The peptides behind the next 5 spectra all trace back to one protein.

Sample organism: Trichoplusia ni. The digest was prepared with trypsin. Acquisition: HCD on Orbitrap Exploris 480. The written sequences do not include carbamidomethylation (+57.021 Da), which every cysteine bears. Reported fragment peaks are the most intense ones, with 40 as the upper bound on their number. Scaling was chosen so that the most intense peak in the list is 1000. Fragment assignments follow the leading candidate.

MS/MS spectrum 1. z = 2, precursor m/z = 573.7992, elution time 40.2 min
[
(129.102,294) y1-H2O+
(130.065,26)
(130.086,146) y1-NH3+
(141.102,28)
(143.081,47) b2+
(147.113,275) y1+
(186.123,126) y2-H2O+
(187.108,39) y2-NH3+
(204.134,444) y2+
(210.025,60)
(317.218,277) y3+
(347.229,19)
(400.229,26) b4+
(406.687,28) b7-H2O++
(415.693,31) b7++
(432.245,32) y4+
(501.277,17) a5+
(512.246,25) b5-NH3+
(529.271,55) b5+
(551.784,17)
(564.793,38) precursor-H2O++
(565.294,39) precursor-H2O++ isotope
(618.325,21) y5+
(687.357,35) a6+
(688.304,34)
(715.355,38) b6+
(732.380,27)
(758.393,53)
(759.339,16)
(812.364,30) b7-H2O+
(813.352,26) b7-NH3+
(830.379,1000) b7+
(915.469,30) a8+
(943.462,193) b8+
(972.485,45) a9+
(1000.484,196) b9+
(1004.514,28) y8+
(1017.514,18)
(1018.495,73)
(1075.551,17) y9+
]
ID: AATREWDLGK
How sure: 99%

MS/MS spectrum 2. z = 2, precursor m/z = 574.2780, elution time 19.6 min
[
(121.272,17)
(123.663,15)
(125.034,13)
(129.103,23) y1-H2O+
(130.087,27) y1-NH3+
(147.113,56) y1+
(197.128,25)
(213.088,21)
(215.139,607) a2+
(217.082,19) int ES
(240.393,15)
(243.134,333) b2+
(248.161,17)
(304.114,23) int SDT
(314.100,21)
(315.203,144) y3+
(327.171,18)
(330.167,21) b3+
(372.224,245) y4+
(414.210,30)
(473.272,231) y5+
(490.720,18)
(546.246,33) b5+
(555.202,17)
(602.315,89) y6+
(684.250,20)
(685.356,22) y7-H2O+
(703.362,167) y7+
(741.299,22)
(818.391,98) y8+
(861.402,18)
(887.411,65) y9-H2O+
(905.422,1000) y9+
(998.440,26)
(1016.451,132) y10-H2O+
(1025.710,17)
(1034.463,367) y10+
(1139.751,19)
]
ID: IESDTETGPAK
How sure: 99%

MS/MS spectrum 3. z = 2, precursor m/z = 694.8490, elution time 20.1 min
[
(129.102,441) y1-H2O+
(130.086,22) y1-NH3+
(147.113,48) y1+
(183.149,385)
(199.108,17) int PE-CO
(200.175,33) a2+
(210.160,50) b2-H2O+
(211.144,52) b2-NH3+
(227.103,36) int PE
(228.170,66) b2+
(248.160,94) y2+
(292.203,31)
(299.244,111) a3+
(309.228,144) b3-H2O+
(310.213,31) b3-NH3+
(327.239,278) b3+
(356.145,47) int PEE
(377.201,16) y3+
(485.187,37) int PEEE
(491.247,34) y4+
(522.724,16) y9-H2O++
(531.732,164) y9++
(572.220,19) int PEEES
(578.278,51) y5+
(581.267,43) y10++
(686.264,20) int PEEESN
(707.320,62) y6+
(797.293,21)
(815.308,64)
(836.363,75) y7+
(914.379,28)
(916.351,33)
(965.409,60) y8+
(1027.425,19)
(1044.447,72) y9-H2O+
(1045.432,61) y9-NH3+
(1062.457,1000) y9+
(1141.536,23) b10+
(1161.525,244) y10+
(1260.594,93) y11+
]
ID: KVVPEEESNETK
How sure: 99%

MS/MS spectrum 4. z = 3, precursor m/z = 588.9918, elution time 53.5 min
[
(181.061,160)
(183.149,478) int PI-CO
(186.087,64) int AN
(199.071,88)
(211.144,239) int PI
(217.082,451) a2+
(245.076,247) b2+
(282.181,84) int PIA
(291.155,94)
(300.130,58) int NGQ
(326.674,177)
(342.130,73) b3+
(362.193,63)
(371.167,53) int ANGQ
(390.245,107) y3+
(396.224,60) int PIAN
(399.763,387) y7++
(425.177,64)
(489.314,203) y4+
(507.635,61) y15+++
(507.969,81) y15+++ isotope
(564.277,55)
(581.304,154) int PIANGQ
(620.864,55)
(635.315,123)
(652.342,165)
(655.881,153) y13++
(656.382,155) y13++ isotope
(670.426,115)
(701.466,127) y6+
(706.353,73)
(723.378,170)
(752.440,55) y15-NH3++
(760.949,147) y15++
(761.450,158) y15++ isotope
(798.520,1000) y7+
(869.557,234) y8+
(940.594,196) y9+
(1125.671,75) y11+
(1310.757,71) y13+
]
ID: DEPIANGQAAPIVVSRK
How sure: 99%

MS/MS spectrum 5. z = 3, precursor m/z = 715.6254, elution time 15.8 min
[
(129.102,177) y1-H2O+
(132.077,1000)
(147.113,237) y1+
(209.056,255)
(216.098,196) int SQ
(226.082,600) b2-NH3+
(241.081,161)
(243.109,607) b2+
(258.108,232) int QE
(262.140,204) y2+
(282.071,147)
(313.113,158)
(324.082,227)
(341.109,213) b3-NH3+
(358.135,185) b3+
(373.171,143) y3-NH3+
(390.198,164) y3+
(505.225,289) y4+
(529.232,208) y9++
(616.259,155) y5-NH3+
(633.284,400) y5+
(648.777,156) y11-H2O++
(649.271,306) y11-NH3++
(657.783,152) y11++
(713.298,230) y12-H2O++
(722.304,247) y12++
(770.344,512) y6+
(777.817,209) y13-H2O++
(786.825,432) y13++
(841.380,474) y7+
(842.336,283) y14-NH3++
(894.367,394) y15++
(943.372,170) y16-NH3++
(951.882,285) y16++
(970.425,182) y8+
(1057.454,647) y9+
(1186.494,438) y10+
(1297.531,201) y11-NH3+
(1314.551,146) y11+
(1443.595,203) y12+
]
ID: NQDSQEEQESEAHQDQDK
How sure: 99%

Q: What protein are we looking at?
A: Venom dipeptidyl peptidase 4 (LOC113501552, A0A7E5WD01).